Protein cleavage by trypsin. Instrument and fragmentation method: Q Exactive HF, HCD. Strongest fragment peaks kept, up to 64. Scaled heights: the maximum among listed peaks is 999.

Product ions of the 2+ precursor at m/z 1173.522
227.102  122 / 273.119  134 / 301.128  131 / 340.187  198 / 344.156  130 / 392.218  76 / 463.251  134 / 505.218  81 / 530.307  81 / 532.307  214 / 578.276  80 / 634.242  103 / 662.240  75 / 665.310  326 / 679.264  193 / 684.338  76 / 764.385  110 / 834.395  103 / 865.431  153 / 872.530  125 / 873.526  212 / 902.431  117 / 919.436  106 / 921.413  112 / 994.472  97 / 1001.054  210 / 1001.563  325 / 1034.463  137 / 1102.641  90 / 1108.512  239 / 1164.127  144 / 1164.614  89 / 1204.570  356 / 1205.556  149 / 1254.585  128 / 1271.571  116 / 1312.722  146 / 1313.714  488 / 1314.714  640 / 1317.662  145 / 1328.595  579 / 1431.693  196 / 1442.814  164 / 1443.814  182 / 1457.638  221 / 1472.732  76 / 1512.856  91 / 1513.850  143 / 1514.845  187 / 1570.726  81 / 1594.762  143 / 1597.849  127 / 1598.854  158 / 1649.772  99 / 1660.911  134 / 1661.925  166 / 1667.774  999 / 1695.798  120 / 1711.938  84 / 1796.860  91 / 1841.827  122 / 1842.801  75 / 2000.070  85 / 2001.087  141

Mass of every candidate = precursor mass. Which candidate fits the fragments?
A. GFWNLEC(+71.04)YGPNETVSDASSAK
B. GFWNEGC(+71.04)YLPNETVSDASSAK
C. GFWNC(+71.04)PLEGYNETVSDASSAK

Candidate C.

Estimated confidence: probable, 90%
Fragment ions:
  340.187 PLE internal
  392.218 y4
  463.251 y5
  505.218 b4
  578.276 y6
  662.240 b5-NH3
  665.310 y7
  679.264 b5
  764.385 y8
  834.395 y16^2
  865.431 y9
  921.413 y17^2
  994.472 y10
  1108.512 y11
  1271.571 y12
  1328.595 y13
  1457.638 y14
  1570.726 y15
  1649.772 y16-H2O
  1667.774 y16
  1841.827 y17